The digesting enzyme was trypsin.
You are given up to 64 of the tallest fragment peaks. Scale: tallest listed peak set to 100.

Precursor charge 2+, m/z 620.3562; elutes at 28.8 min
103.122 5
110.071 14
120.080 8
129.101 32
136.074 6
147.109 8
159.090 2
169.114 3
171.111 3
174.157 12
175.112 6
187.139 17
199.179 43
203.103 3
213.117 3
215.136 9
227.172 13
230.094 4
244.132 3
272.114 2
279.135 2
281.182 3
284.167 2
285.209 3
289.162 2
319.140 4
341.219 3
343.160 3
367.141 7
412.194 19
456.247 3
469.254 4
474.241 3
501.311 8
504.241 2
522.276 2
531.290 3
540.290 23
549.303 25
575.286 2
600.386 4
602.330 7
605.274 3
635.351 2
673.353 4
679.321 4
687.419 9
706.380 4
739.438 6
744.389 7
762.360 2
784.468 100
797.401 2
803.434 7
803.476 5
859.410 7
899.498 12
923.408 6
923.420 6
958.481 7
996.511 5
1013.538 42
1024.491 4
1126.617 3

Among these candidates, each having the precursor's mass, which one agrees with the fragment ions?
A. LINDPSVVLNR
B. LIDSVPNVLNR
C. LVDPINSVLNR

Option A: LINDPSVVLNR. Match counts for b and y ions: 11 for A, 5 for B and 3 for C.

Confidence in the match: 99%
Peaks accounted for: a2 at 199.179 | b2 at 227.172 | y2 at 289.162 | b3 at 341.219 | int(IND) at 343.160 | b4 at 456.247 | y4 at 501.311 | y5 at 600.386 | y6 at 687.419 | y7 at 784.468 | y8 at 899.498 | y9-17 at 996.511 | y9 at 1013.538 | y10 at 1126.617
Looks chimeric with: KATETAAAVDVPALEM[+15.9949]VK, charge 3, m/z 620.66; its peaks: b7 at 673.353 | y6 at 706.380 | b8 at 744.389 | y7 at 803.434 | b10 at 958.481